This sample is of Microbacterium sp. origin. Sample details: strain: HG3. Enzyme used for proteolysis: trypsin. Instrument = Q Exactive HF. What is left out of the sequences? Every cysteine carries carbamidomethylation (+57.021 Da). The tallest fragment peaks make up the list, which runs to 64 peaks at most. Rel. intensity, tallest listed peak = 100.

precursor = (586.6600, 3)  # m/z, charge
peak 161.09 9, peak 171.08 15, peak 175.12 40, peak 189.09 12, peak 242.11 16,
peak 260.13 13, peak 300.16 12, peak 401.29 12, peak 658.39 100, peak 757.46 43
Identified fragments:
a2 161.09
b2-H2O 171.08
y1 175.12
b2 189.09
b3-H2O 242.11
b3 260.13
internal AID 300.16
y3 401.29
y6 658.39
y7 757.46
Ranking:
1. STAIDAIDTLVGAEILR, probability 90%
Chemical formula: C76H132N20O27
Calculated mass: 1756.9571 Da
Error: +0.6 ppm